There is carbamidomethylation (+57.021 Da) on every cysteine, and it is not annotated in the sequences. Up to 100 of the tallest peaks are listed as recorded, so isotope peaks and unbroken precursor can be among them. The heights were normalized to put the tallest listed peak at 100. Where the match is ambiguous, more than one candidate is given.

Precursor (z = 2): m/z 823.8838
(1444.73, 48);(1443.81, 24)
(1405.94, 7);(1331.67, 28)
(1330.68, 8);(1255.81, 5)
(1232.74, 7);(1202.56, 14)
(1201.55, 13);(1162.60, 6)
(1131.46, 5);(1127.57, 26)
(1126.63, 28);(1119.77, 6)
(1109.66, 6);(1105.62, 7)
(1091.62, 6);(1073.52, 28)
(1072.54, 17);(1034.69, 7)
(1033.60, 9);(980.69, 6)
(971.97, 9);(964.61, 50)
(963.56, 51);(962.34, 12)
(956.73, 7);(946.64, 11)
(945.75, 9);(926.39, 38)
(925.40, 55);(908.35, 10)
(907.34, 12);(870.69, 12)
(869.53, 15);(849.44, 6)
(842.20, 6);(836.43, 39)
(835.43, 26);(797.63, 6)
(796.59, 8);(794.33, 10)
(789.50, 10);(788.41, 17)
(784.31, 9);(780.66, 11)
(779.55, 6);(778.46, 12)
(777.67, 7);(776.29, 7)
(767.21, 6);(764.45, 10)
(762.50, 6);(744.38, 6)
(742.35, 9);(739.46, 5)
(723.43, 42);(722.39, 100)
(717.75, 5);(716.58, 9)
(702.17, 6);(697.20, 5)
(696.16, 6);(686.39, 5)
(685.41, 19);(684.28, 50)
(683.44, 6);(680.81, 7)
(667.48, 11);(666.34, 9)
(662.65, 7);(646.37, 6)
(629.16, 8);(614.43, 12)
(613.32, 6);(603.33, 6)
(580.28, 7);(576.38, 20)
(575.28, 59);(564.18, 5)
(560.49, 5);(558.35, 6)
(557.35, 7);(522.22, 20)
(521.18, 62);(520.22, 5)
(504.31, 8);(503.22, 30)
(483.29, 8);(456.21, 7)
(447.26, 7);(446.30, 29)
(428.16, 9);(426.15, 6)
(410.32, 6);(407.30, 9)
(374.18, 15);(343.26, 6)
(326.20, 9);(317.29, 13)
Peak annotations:
y3	317.29
y4	446.30
y5	575.28
y6	722.39
y7	835.43
y8	963.56
y9	1126.63
b4	521.18
b5	684.28
b7	925.40
b8	1072.54
b9	1201.55
b10	1330.68
y5-H2O	557.35
y9-NH3	1109.66
b3-H2O	374.18
b4-H2O	503.22
b5-H2O	666.34
b6-H2O	794.33
b7-H2O	907.34
a6	784.31
y4 isotope	447.26
b4-H2O isotope	504.31
b4 isotope	522.22
y5 isotope	576.38
b5 isotope	685.41
y6 isotope	723.43
b7 isotope	926.39
Peptide: (+27.99)-FTDEYQLFEELGK
Confidence: 0.80
Neutral mass: 1645.753 Da

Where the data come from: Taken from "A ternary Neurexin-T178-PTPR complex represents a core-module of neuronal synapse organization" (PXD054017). Species in the dataset: Mus musculus and Rattus norvegicus. Sample details: material: brain membrane fraction; treatment: affinity purification with anti-NRX1-3; method: Orbitrap Elite, CID top10. Enzyme used for proteolysis: trypsin. Low-resolution MS/MS; allow 0.5 m/z on fragment masses.